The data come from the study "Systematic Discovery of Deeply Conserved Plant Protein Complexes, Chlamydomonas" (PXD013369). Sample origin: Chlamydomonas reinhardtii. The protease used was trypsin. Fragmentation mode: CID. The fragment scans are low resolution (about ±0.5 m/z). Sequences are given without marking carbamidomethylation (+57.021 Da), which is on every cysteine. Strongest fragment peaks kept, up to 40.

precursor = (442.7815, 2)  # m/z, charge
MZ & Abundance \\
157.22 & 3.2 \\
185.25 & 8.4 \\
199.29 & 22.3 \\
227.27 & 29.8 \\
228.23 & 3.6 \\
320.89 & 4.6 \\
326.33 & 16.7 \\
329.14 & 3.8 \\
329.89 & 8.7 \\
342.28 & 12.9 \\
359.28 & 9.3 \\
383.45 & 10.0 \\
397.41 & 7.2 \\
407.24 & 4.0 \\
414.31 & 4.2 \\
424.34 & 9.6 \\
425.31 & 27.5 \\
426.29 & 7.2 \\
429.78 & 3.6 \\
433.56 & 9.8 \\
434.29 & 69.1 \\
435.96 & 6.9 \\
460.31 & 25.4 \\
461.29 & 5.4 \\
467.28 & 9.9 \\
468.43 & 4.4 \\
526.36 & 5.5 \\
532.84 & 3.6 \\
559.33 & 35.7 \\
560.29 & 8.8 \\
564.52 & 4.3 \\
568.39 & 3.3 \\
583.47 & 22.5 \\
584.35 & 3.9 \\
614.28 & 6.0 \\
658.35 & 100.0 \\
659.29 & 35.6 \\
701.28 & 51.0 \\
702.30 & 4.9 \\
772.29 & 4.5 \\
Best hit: LIVVTPSR, 0.99
Calculated mass: 883.5491 Da
Precursor error: -0.7 ppm
Matched intensity: 61%
Bond coverage: 4 of 7
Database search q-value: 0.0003
Source protein: HTH La-type RNA-binding domain-containing protein (CHLRE_10g441200v5, A0A2K3DAI3)
Protein positions: 664-671
Protein's organism: Chlamydomonas reinhardtii
Neutral mass: 883.548 Da
Residues the ladder does not order: P6-R8
Fragment assignments: 359.28 is y(3), 460.31 is y(4), 559.33 is y(5), 658.35 is y(6), 329.89 is y(6)++, 227.27 is b(2), 326.33 is b(3), 425.31 is b(4), 526.36 is b(5), 157.22 is y(1)-H2O, 342.28 is y(3)-NH3, 407.24 is b(4)-H2O, 199.29 is a(2), 397.41 is a(4), 433.56 is precursor-H2O++, 426.29 is b(4) 13C, 461.29 is y(4) 13C, 560.29 is y(5) 13C, 659.29 is y(6) 13C